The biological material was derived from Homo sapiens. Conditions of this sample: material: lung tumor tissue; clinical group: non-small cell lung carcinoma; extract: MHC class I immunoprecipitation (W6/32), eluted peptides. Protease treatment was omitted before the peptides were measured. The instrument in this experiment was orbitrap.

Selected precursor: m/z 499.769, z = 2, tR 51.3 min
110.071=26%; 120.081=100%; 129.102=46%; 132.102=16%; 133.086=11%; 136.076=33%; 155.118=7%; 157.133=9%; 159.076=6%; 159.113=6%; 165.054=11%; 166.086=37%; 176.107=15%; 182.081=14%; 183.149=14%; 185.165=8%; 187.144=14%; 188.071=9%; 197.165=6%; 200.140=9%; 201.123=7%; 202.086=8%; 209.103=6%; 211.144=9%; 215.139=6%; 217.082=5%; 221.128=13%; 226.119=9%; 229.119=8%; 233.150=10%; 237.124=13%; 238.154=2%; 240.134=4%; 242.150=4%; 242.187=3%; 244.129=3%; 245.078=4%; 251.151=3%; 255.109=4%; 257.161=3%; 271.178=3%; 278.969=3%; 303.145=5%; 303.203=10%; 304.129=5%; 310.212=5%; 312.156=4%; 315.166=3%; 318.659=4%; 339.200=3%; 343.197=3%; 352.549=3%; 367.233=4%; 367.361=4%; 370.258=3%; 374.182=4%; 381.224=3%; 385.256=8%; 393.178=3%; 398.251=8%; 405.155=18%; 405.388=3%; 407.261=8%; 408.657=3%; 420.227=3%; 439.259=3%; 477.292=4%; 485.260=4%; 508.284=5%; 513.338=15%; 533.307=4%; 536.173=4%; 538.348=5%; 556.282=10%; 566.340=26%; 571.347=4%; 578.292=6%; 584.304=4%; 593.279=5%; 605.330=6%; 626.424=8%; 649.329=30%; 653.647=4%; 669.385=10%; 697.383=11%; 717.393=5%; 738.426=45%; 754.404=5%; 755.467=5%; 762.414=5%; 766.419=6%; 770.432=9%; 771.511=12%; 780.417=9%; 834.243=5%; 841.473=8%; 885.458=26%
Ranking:
  KQYSAAIAF	99%
Modifications: none
Chemical formula: C47H71N11O13
Monoisotopic mass: 997.5233 Da
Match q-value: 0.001
Protein: Nonsense-mediated mRNA decay factor SMG5 (SMG5, Q9UPR3)
Neutral mass: 997.523 Da
Stretches of unproven order: K1-Q2, S4-A5
Marked peaks: y1 (166.086), y2 (237.124), b2 (257.161), b3 (420.227), b5 (578.292), b6 (649.329), b7 (762.414), b2-NH3 (240.134), internal SAAI (343.197), internal YSAA (393.178), Imm-F (120.081), Imm-Y (136.076)
Likely interfering peptide: GSVELPIVGK/2 at m/z 499.80, with b3 (244.129), y3 (303.203), y5 (513.338), y6 (626.424), y7 (755.467)